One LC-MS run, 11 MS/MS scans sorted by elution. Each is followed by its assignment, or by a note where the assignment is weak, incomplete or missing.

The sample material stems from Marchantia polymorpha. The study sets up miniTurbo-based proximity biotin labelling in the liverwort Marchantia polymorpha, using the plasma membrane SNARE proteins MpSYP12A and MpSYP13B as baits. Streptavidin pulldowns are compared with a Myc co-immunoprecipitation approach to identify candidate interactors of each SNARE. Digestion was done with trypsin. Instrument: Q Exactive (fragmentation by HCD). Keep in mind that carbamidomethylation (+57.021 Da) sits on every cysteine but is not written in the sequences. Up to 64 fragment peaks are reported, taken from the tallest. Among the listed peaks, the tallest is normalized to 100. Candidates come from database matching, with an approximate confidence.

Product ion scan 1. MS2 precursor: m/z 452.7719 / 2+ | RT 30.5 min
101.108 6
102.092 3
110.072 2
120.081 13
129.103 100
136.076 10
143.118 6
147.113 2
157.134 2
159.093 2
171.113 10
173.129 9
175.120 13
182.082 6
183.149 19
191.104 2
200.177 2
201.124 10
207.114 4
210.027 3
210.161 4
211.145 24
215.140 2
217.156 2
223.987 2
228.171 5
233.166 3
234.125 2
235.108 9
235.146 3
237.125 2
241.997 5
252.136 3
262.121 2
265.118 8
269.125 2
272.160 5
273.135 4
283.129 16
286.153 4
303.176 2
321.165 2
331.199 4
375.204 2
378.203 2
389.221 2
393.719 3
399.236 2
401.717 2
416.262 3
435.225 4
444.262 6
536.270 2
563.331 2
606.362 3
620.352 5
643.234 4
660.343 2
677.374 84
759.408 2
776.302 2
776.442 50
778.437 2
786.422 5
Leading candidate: KVGGFLQR [0.99]
Backbone bonds with an ion: 7 of 7 | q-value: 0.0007 | Precursor neutral mass: 903.529 Da | Residues the ladder does not order: none
Peak annotations:
101.108: a1
120.081: Imm-F
175.120: y1
200.177: a2
210.161: b2-H2O
211.145: b2-NH3
228.171: b2
262.121: GGF internal
286.153: y2-NH3
303.176: y2
375.204: GGFL internal
389.221: FLQ internal
399.236: y3-NH3
416.262: y3
444.262: p-NH3++
563.331: y4
620.352: y5
660.343: y6-NH3
677.374: y6
776.442: y7

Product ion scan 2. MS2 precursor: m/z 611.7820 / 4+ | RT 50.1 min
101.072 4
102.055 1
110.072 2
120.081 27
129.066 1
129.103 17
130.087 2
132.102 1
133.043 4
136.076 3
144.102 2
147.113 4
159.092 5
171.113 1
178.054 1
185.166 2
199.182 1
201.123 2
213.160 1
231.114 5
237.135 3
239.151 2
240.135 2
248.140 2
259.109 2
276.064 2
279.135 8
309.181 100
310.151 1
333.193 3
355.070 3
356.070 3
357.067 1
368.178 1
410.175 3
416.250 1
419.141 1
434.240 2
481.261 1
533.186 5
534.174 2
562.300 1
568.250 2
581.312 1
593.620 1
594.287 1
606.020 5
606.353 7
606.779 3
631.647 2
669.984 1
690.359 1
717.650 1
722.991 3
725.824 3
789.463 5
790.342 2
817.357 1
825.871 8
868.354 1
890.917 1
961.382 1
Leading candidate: QFCDLKAETARSDDDQQTWK selected as M+2 [0.99]
Backbone bonds with an ion: 9 of 19 | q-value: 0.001 | Precursor neutral mass: 2443.099 Da (M+2 peak) | Residues the ladder does not order: Q1-F2, C3-L5, A7-E8, T9-D15
Peak annotations:
101.072: a1
102.055: Imm-E
120.081: Imm-F
129.103: y1-H2O
130.087: y1-NH3
133.043: Imm-C(cam)
147.113: y1
159.092: Imm-W
248.140: a2
259.109: b2-NH3
333.193: y2
419.141: b3-NH3
434.240: y3
533.186: b4-H2O
562.300: y4
593.620: y15+++
606.779: p-H2O++++
690.359: y5
722.991: y18+++
725.824: y12++
817.357: y14-NH3++
825.871: y14++

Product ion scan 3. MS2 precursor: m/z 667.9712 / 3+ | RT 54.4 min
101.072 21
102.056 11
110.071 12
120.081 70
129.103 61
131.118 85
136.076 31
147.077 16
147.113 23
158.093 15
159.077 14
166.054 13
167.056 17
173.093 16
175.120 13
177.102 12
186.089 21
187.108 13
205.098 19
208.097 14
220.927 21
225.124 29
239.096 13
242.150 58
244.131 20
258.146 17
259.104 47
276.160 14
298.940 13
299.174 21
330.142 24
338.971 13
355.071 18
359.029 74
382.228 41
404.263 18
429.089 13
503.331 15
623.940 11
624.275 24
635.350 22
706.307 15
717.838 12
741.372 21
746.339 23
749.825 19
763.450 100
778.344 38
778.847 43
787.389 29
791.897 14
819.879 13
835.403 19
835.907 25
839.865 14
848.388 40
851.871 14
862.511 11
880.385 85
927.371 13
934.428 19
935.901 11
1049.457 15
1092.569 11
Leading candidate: IQGFGSTNFDM[+15.9949]PREEEK selected as M+1 [0.99]
Backbone bonds with an ion: 10 of 16 | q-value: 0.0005 | Organism: Marchantia polymorpha | Precursor neutral mass: 2000.892 Da (M+1 peak) | Residues the ladder does not order: I1-Q2, T7-F9, P12-E15
Peak annotations:
101.072: Imm-Q
102.056: Imm-E
120.081: Imm-F
129.103: y1-H2O
147.113: y1
225.124: b2-NH3
242.150: b2
258.146: y2-H2O
276.160: y2
299.174: b3
706.307: y11++
746.339: y13-CH4SO++
749.825: y12++
778.344: y13++
778.847: y13++ isotope
787.389: y6
819.879: y14-CH4SO++
848.388: y15-CH4SO++
851.871: y14++
880.385: y15++
934.428: y7
935.901: y16-NH3++
1049.457: y8

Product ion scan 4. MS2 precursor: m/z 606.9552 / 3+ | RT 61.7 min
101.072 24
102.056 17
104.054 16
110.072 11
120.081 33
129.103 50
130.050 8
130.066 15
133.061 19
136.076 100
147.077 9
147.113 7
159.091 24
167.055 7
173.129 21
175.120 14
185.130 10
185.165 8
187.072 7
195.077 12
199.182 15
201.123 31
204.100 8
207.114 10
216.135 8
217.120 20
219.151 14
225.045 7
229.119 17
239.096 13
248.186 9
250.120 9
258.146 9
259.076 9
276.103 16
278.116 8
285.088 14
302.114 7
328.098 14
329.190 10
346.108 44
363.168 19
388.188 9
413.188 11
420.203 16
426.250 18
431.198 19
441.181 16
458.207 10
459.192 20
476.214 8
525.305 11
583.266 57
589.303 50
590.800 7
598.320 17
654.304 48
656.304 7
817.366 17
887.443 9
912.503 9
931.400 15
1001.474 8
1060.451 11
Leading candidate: IDSKNSLENYAYNMR selected as M+1 [0.99]
Backbone bonds with an ion: 8 of 14 | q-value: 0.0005 | Organism: Marchantia polymorpha | Precursor neutral mass: 1817.844 Da (M+1 peak) | Residues the ladder does not order: I1-D2, S3-L7, N13-M14
Peak annotations:
102.056: Imm-E
104.054: Imm-M
136.076: Imm-Y
175.120: y1
201.123: a2
229.119: b2
420.203: y3
583.266: y4
654.304: y5
817.366: y6
887.443: b8
931.400: y7
1001.474: b9
1060.451: y8

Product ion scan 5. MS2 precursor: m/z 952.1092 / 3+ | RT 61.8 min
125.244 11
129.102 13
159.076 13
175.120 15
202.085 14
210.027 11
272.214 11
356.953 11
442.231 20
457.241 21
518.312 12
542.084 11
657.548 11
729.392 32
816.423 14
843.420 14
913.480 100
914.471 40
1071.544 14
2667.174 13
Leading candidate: ASSEGGYSNNLAGVNSTSSGTPSPSQELR [0.60]
Precursor neutral mass: 2853.306 Da
Peak annotations:
159.076: b2
175.120: y1
202.085: SN internal
457.241: y8++
729.392: y6
816.423: y7
843.420: y17-H2O++
913.480: y8
1071.544: y10

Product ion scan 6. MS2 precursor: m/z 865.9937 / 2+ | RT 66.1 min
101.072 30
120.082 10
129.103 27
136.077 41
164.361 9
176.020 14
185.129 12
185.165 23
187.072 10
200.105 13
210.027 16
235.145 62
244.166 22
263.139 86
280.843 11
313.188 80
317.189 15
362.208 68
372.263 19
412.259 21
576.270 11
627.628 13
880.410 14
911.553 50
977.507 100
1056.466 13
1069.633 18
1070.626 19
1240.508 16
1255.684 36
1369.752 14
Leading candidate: YVVLGESAPVETIKPK selected as M+1 [0.90]
Backbone bonds with an ion: 7 of 15 | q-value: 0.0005 | Precursor neutral mass: 1729.973 Da (M+1 peak) | Residues the ladder does not order: Y1-V2, G5-E6, S7-A8, P9-I13, P15-K16
Peak annotations:
129.103: y1-H2O
136.077: Imm-Y
187.072: GE internal
235.145: a2
244.166: y2
263.139: b2
362.208: b3
372.263: y3
911.553: y8
1069.633: y10
1255.684: y12

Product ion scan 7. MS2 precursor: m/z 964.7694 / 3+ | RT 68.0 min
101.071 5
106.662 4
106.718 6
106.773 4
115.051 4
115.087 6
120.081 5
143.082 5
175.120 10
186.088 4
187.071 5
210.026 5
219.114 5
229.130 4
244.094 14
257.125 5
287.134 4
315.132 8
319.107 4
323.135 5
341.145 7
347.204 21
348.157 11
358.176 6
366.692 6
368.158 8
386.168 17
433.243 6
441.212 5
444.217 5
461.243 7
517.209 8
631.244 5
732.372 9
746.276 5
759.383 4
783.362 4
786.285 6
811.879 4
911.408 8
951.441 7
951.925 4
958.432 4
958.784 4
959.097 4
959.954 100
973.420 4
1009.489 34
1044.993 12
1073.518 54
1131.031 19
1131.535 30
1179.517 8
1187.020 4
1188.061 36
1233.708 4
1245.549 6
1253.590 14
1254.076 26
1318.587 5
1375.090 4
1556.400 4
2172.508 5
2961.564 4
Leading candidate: AAGGEMNDGAVPSAVMTEENIDRNDTAR selected as M+1 [0.90]
Backbone bonds with an ion: 12 of 27 | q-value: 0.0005 | Organism: Marchantia polymorpha | Precursor neutral mass: 2891.286 Da (M+1 peak) | Residues the ladder does not order: P12-D22, R23-D25, T26-A27
Peak annotations:
115.051: GG internal
115.087: a2
143.082: b2
175.120: y1
186.088: AGG internal
187.071: GE internal
229.130: y2-NH3
244.094: EN internal
257.125: b4
315.132: AGGE internal
347.204: y3
358.176: y6-NH3++
366.692: y6++
368.158: b5-H2O
386.168: b5
444.217: y4-H2O
517.209: b6
631.244: b7
732.372: y6
746.276: b8
786.285: b9-NH3
951.441: y17-NH3++
958.432: p-H2O+++
959.954: y17++
973.420: b11
1009.489: y18++
1044.993: y19++
1073.518: y20++
1131.031: y21++
1131.535: y21++ isotope
1188.061: y22++

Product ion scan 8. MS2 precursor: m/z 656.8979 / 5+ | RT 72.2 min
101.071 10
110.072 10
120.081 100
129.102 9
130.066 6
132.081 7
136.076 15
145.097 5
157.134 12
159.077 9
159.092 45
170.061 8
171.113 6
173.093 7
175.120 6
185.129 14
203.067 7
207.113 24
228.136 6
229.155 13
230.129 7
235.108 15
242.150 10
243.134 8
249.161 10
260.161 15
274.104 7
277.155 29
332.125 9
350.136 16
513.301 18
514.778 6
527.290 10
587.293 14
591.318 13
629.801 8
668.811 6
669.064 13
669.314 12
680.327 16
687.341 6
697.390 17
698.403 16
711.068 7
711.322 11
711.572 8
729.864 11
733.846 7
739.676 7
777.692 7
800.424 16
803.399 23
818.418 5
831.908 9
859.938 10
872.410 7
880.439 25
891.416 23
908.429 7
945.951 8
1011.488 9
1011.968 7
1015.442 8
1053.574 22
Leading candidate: FSDAWGDAVN[+0.9840]GHMMPPVAHHDREQEAAFR selected as M+1 [0.80]; or FSDAWGDAVNGHMMPPVAHHDREQEAAFR selected as M+2 [0.05]
Organism: Marchantia polymorpha | Precursor neutral mass: 3279.453 Da (M+1 peak)
Peak annotations, assuming the first:
101.071: Imm-Q
110.072: Imm-H
120.081: Imm-F
159.092: Imm-W
175.120: y1
207.113: a2
235.108: b2
274.104: SDA internal
332.125: b3-H2O
350.136: b3
587.293: y15+++
629.801: y10++
733.846: y12++
777.692: y20+++
831.908: y14++
880.439: y15++
945.951: y16++
1011.488: y17++

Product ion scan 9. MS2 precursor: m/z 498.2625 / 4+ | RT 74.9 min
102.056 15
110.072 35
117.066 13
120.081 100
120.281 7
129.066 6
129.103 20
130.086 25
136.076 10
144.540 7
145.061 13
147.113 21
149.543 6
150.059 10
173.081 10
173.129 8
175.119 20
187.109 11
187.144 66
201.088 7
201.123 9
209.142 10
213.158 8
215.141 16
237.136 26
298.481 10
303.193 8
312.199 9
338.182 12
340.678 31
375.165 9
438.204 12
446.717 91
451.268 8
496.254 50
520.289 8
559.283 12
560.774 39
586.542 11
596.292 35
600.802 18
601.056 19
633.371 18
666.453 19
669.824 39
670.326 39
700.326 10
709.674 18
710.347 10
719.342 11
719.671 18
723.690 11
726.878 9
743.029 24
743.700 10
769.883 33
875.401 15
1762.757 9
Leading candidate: TLVHSIFAEVPDRYGER selected as M+1 [0.99]
Backbone bonds with an ion: 10 of 16 | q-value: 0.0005 | Organism: Marchantia polymorpha | Precursor neutral mass: 1989.021 Da (M+1 peak) | Residues the ladder does not order: T1-L2, S5-I6, P11-D12, R13-E16
Peak annotations:
102.056: Imm-E
110.072: Imm-H
120.081: Imm-F
136.076: Imm-Y
173.129: SI-CO internal
175.119: y1
187.144: a2
201.088: AE internal
201.123: SI internal
209.142: VH-CO internal
215.141: b2
237.136: VH internal
338.182: HSI internal
340.678: y5++
438.204: y7-NH3++
446.717: y7++
451.268: b4
496.254: y8++
520.289: b5-H2O
559.283: y14+++
560.774: y9++
596.292: y10++
633.371: b6-H2O
669.824: y11++
670.326: y11++ isotope
769.883: y13++
875.401: y7-NH3

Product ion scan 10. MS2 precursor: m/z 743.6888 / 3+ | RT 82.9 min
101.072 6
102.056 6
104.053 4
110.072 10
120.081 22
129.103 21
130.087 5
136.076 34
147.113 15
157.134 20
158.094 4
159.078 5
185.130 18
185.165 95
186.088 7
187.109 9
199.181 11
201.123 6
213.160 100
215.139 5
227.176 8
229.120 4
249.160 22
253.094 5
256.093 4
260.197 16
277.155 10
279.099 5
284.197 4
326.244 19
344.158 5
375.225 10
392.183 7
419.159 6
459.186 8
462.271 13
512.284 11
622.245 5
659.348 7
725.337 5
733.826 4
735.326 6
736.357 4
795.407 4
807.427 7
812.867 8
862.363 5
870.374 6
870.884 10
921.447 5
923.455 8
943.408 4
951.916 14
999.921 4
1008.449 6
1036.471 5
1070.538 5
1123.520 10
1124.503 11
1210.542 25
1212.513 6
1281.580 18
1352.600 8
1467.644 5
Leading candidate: VLLYDSANAASSDDFFHDLK selected as M+1 [0.99]
Backbone bonds with an ion: 16 of 19 | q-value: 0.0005 | Precursor neutral mass: 2228.045 Da (M+1 peak) | Residues the ladder does not order: V1-L2, S6-A7, D14-F15
Peak annotations:
110.072: Imm-H
120.081: Imm-F
129.103: y1-H2O
130.087: y1-NH3
136.076: Imm-Y
147.113: y1
158.094: AN-CO internal
159.078: SA internal
185.165: a2
186.088: AN internal
199.181: LL-CO internal
201.123: DL-CO internal
213.160: b2
227.176: LL internal
229.120: DL internal
249.160: LY-CO internal
253.094: HD internal
260.197: y2
277.155: LY internal
279.099: YD internal
326.244: b3
344.158: SANA internal
375.225: y3
392.183: LYD internal
512.284: y4
659.348: y5
733.826: y13++
812.867: y15++
870.374: y16++
921.447: y7
943.408: y17-NH3++
951.916: y17++
1008.449: y18++
1036.471: y8
1123.520: y9
1210.542: y10
1281.580: y11
1352.600: y12

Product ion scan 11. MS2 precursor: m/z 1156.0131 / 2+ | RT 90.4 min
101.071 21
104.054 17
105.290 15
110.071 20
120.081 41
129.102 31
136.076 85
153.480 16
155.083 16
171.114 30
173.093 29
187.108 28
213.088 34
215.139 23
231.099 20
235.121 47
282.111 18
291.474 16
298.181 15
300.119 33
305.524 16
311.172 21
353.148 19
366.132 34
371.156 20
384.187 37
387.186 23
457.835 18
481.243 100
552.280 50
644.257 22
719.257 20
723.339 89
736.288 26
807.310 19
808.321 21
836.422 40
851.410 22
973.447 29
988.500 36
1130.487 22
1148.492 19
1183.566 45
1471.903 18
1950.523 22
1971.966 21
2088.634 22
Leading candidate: YSDPDSAASSFSM[+15.9949]LLGNAPHLD [0.90]
Backbone bonds with an ion: 9 of 21 | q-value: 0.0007 | Precursor neutral mass: 2310.012 Da | Residues the ladder does not order: Y1-D3, P4-A7, S9-F11, S12-L14, G16-N17, H20-D22
Peak annotations:
104.054: Imm-M
110.071: Imm-H
120.081: Imm-F
136.076: Imm-Y
171.114: LG internal
213.088: DP internal
300.119: SDP internal
366.132: b3
371.156: PDSA internal
384.187: y3
481.243: y4
552.280: y5
723.339: y7
736.288: b7
807.310: b8
836.422: y8
973.447: y19++
1183.566: y11